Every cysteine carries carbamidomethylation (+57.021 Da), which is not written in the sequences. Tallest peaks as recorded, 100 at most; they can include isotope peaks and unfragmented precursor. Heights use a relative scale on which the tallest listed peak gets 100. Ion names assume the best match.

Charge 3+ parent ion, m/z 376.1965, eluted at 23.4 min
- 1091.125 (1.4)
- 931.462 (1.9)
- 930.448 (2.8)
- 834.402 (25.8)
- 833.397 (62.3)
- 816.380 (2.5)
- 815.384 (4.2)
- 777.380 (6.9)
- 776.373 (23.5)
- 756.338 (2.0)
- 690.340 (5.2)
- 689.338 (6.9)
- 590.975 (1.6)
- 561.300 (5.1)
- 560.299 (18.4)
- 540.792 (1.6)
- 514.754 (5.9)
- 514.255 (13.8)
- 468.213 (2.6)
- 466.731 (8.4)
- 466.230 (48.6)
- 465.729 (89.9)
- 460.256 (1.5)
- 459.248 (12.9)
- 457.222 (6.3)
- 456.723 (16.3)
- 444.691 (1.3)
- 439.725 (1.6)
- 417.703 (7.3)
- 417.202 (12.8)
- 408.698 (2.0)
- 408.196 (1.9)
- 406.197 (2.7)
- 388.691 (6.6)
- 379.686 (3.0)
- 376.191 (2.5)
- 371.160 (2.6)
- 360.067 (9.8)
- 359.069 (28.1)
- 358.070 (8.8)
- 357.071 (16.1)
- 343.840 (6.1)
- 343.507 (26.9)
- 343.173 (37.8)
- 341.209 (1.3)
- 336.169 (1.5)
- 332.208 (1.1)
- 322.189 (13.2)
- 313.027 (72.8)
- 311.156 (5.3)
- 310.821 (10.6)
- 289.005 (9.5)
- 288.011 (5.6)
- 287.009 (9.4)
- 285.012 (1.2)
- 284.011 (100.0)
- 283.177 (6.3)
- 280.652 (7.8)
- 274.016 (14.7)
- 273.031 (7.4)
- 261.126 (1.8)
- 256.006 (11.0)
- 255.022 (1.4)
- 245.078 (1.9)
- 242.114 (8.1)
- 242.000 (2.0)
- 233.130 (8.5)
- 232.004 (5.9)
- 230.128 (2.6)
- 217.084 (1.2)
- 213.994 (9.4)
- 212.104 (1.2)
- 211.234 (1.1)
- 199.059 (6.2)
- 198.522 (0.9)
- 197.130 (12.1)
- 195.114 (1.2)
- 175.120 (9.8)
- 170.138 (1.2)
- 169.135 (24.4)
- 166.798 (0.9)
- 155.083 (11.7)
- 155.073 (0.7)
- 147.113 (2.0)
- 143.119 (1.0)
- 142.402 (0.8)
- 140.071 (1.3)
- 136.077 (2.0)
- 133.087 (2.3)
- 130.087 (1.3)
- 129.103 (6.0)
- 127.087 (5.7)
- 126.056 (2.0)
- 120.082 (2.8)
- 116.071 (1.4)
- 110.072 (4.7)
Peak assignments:
175.120  y1 +R
322.189  y2 +F
459.248  y3 +H
230.128  y3(2+)
560.299  y4 +T
280.652  y4(2+)
689.338  y5 +E
776.373  y6 +S
388.691  y6(2+)
833.397  y7 +G
417.202  y7(2+)
930.448  y8 +P
465.729  y8(2+)
310.821  y8(3+)
514.255  y9(2+) +P
343.173  y9(3+)
197.130  b2 +VP
336.169  y5-H2O(2+)
379.686  y6-H2O(2+)
815.384  y7-H2O
408.196  y7-H2O(2+)
456.723  y8-H2O(2+)
169.135  a2
127.087  internal-PG-CO
155.083  internal-PG
195.114  internal-PP
217.084  internal-SE
242.114  internal-PGS
371.160  internal-PGSE
468.213  internal-PPGSE
110.072  H immonium
120.082  F immonium
170.138  a2+i
311.156  y8(3+)+i
343.507  y9(3+)+i
343.840  y9(3+)+2i
408.698  y7-H2O(2+)+i
417.703  y7(2+)+i
457.222  y8-H2O(2+)+i
460.256  y3+i
466.230  y8(2+)+i
466.731  y8(2+)+2i
514.754  y9(2+)+i
561.300  y4+i
690.340  y5+i
777.380  y6+i
816.380  y7-H2O+i
834.402  y7+i
Possible identities: {"VPPGSETHFR": "99%"}
Precursor mass error: +9.7 ppm
Explained intensity: 61%
Cleavages seen: 9 of 9
Organism: Homo sapiens
Order taken from the database: none

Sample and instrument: The sample was sourced from Homo sapiens. Ion dissociation was performed by HCD.